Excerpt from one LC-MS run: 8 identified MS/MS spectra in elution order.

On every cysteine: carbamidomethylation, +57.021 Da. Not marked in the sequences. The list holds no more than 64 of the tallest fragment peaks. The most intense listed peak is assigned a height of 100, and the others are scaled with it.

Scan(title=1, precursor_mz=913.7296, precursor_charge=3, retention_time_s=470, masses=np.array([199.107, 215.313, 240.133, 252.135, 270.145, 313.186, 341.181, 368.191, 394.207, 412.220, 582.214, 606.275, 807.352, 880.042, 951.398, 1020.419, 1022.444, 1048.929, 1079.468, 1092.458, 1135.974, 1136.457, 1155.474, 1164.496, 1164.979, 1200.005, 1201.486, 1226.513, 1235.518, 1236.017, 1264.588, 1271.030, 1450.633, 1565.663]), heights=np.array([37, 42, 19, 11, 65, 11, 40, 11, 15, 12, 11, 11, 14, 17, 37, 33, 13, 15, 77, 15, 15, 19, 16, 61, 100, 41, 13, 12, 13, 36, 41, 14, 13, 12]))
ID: TPAAAGSSGGSGSADDADGKGAGSGGSGSGGSGGK (prob. 0.90)
Fragment annotation: y15 1079.47, b3 270.15, y30^2 1164.50, y31^2 1200.01, y17 1264.59, b4 341.18, y13 951.40, b2 199.11, y32^2+i 1236.02, y26^2 1020.42, int. PAA 240.13, y34^3 880.04, y30-18^2 1155.47, y28^2 1092.46, b5-18 394.21, y29^2 1135.97, y27^2 1048.93, y11 807.35, y33^2 1271.03, y14 1022.44, y19 1450.63, y32^2 1235.52, b5 412.22, y20 1565.66, y32-18^2 1226.51, a4 313.19, b3-18 252.14, int. PAAAG 368.19, y8 606.28

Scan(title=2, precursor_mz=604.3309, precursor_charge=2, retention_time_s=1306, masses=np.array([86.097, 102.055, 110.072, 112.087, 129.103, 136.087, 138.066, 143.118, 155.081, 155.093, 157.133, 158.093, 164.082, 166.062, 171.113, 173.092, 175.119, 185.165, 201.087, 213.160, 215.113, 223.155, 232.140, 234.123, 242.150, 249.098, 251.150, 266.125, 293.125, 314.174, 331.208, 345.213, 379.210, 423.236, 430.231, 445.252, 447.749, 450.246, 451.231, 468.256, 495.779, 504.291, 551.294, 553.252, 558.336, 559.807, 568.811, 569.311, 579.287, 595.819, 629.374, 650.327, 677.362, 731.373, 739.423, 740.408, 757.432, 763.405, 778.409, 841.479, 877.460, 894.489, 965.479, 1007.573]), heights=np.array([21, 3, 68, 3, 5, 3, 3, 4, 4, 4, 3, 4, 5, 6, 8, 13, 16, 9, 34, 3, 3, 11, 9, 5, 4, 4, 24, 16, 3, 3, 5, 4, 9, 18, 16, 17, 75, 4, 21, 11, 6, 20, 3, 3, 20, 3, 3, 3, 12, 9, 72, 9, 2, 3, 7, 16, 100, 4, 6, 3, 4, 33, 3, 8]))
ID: AELHQAINVGR (prob. 0.99)
Fragment annotation: y7 757.43, y8^2 447.75, y6 629.37, immonium H 110.07, b2 201.09, y8 894.49, int. LH 251.15, b4 451.23, immonium L/I 86.10, y5 558.34, y9^2 504.29, a4 423.24, y4 445.25, y1 175.12, y7-17 740.41, int. HQ 266.13, a2 173.09, b5 579.29, int. LH-28 223.16, y2 232.14, b6 650.33, int. LHQ 379.21, p-17^2 595.82, y9 1007.57, y9-17^2 495.78, y3 331.21, y1-17 158.09, b8 877.46, int. LHQA 450.25, b7 763.41, a5 551.29, b3 314.17, immonium R-17 112.09, y10-18^2 559.81, y10^2+i 569.31, immonium E 102.06, y2-17 215.11, y10^2 568.81

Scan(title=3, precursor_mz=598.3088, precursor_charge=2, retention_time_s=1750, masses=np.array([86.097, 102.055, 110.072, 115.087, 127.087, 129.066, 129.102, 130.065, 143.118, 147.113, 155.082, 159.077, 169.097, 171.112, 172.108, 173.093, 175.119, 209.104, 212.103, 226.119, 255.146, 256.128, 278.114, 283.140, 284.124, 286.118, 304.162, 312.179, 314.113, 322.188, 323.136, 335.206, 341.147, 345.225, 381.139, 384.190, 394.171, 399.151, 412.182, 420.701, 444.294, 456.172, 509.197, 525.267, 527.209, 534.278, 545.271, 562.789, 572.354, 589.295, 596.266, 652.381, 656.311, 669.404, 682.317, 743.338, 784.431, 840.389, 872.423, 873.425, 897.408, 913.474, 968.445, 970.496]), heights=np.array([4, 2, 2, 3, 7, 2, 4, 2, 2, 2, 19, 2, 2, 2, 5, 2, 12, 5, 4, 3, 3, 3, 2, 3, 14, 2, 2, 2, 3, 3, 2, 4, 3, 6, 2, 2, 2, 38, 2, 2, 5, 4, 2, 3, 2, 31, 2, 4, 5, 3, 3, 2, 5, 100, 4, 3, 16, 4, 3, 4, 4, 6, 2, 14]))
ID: AGPGEDPGAVGLR (prob. 0.99)
Fragment annotation: y7 669.40, int. PGED 399.15, y11^2 534.28, int. GP 155.08, y8 784.43, int. PGE 284.12, y10 970.50, y1 175.12, int. GP-28 127.09, y3 345.23, y9 913.47, y4 444.29, y6 572.35, int. GPG 212.10, y12^2 562.79, y7^2 335.21, immonium L/I 86.10, int. GPGE 341.15, b3 226.12, b4 283.14, y11-18^2 525.27, a4 255.15, b5-18 394.17, b5 412.18, b2 129.07, int. AV-28 143.12, b6 527.21, b6-18 509.20, int. AV 171.11, y7-17 652.38, immonium E 102.06, a5 384.19

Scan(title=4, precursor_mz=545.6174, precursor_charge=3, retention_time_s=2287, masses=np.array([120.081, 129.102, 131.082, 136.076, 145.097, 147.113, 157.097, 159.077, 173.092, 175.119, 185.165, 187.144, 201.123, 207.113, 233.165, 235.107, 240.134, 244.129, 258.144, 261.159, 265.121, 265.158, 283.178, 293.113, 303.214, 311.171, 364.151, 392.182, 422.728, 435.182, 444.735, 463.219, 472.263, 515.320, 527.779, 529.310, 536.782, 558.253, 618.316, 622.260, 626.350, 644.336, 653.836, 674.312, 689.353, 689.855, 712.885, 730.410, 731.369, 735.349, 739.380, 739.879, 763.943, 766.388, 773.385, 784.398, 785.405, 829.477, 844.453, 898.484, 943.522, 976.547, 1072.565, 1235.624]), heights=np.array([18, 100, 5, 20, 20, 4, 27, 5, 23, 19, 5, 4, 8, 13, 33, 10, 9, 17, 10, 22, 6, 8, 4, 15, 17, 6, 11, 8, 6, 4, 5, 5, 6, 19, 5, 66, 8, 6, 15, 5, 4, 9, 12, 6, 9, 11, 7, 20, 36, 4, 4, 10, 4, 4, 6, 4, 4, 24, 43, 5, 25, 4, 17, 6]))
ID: GVTAAYEVLSDPEKR (prob. 0.99)
Fragment annotation: a2 129.10, y4 529.31, y7 844.45, y6 731.37, b2 157.10, y8 943.52, int. TA 173.09, int. TA-28 145.10, immonium Y 136.08, y1 175.12, y2 303.21, int. TAA 244.13, y9 1072.57, int. YE 293.11, y10^2 618.32, int. AY-28 207.11, y11^2 653.84, y12^2+i 689.86, int. AYE 364.15, y13^2 739.88, int. AY 235.11, b3 258.14, y12^2 689.35, b3-18 240.13, y5 644.34, y9^2 536.78, y4^2 265.16, int. VT 201.12, int. YEV 392.18, y8^2 472.26, b8-18 773.39, y10 1235.62, y7^2 422.73, b4-18 311.17, b7-18 674.31, y9-18^2 527.78, int. AYEV 463.22

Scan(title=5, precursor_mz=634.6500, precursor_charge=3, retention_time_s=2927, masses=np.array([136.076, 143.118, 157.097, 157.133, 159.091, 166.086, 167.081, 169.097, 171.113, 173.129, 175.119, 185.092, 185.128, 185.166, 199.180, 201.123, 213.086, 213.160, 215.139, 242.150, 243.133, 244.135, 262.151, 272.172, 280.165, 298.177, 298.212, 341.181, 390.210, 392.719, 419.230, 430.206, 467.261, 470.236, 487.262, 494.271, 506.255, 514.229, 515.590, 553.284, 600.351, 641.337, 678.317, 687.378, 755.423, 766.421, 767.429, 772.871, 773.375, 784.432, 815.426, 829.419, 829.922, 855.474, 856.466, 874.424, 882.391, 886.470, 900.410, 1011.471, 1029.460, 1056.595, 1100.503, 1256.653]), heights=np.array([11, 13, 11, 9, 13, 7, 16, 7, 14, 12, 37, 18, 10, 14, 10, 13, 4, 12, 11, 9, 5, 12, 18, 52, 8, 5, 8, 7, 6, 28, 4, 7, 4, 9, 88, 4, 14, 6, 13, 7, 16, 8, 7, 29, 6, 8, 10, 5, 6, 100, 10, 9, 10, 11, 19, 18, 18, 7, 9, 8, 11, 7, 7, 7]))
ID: GLGTGVGDEGGFAPSLPTNR (prob. 0.90)
Fragment annotation: y7 784.43, y4 487.26, y1 175.12, y6 687.38, y7^2 392.72, b11-18 882.39, int. PS 185.09, y5 600.35, int. PS-18 167.08, b2 171.11, int. SL 201.12, a2 143.12, y4^2 244.14, int. SL-28 173.13, b12-18 1029.46, y8 855.47, int. GV 157.10, b11 900.41, y4-17 470.24, int. PSL-18 280.17, y7-18 766.42, b13-18 1100.50, int. AP 169.10, y3 390.21, int. PSL 298.18, y8-18^2 419.23, b6-18 467.26

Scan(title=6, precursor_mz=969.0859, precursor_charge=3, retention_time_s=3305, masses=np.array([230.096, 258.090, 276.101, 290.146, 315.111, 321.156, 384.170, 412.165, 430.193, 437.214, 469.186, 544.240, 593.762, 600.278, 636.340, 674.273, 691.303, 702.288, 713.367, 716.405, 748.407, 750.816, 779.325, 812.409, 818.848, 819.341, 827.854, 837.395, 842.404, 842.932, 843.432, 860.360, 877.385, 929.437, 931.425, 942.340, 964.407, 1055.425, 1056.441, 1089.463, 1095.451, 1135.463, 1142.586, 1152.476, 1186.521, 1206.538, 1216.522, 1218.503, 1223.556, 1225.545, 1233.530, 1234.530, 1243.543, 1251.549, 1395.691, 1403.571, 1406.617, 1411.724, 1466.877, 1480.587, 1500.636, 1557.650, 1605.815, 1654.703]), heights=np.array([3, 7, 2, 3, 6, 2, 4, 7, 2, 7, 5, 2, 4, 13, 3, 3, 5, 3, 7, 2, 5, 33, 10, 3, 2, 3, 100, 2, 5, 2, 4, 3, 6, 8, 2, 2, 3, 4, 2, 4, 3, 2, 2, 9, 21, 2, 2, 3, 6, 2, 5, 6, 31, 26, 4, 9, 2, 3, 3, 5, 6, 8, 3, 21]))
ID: GKEDNFWSMGVPGPCGPCSEIYFDR (prob. 0.99)
Fragment annotation: y14^2 827.85, y12^2 750.82, y10 1243.54, b11 1251.55, y14 1654.70, y9 1186.52, y4 600.28, y13^2 779.33, y11 1403.57, b10 1152.48, y7 929.44, y13 1557.65, y3 437.21, int. PGPC 412.17, y5 713.37, int. PC 258.09, b11-17 1234.53, b7 877.39, y12 1500.64, int. GPC 315.11, a11 1223.56, y6 842.40, b11-18 1233.53, b6 691.30, int. PGPCG 469.19, y9^2 593.76, y8 1089.46, b9 1095.45, b16^2 860.36, int. PC-28 230.10, y2 290.15, b6-17 674.27, y11^2 702.29, y14-17^2 819.34, b8 964.41, b5 544.24, y14-18^2 818.85, int. SMG 276.10, b10-17 1135.46, b4 430.19

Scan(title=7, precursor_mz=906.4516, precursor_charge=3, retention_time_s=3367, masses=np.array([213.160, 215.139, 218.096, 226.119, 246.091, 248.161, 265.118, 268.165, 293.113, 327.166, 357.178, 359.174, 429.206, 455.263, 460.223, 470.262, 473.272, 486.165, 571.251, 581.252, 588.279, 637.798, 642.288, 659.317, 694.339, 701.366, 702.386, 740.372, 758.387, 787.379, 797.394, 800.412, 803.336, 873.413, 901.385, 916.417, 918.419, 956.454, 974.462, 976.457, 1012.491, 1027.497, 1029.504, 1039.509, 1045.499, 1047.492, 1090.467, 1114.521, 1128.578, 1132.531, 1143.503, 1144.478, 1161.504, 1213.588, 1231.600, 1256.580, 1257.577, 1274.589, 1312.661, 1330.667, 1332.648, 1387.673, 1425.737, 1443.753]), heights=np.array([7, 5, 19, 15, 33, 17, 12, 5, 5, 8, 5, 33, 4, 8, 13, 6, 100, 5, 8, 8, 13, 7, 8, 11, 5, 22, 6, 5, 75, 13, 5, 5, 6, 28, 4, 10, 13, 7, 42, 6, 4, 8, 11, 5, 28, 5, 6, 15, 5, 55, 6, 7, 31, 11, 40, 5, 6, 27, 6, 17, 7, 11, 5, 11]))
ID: NMITGAAQMDGAILVVSATDGPMPQTK (prob. 0.99)
Fragment annotation: y4 473.27, y7 758.39, y11 1132.53, y9 974.46, y12 1231.60, b2 246.09, b3 359.17, b12 1161.50, y8 873.41, y10 1045.50, b13 1274.59, y6 701.37, a2 218.10, y13 1330.67, y2 248.16, int. PQ 226.12, y11-18 1114.52, b9 918.42, b6 588.28, b4 460.22, b8 787.38, b14 1387.67, y14 1443.75, b7 659.32, y12-18 1213.59, b6-17 571.25, b7-17 642.29, y4-18 455.26, int. PQT 327.17, y10-18 1027.50, b12-17 1144.48, int. LV 213.16, y9-18 956.45, b11 1090.47, b13-18+i 1257.58, y13-18 1312.66, b12-18 1143.50, b13-18 1256.58, int. IT 215.14, y14-18 1425.74, y7-18 740.37, int. DGAI 357.18, b9-17 901.39

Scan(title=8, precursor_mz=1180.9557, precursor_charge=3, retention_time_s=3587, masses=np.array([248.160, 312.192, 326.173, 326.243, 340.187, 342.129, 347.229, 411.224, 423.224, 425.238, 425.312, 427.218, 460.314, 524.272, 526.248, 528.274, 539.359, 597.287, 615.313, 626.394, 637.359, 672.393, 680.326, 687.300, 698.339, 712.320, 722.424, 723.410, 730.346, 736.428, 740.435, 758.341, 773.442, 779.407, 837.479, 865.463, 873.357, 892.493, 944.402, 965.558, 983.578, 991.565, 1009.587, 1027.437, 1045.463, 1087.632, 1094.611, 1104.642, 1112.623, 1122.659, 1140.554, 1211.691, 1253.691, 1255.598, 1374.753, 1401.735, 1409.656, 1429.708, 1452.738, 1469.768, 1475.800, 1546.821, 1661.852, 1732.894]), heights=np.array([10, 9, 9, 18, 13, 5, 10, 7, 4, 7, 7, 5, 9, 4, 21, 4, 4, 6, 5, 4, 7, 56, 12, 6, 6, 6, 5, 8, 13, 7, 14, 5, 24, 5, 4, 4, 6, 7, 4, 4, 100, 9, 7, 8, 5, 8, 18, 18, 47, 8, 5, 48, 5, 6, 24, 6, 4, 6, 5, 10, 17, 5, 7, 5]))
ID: VILVNSNPATIMTDPELADATYVEPITPDIVTK (prob. 0.99)
Fragment annotation: y9 983.58, y6 672.39, y11 1211.69, y10 1112.62, y12 1374.75, y7 773.44, int. PELAD 526.25, y10-18 1094.61, b11-18 1104.64, b3 326.24, y13 1475.80, b7 740.44, int. PEL 340.19, b14 1469.77, y3 347.23, y2 248.16, int. VEP 326.17, b10-18 991.57, int. PIT 312.19, y4 460.31, b11 1122.66, b7-17 723.41, y15 1661.85, int. PELA 411.22, int. PDIV 425.24, b4 425.31, int. PITPDI 637.36, int. PELADA 597.29, int. DPE 342.13, y14 1546.82, b7-18 722.42, y16 1732.89, b14-17 1452.74, b12 1253.69, int. ITPD 427.22, y9-18 965.56, int. PITPD 524.27, b8 837.48, b5 539.36, b6 626.39

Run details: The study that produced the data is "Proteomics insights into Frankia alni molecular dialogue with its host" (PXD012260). The sample was obtained from Frankia alni ACN14a. The sample: strain: ACN14a. The proteins had been digested by trypsin. Acquisition instrument: Q Exactive.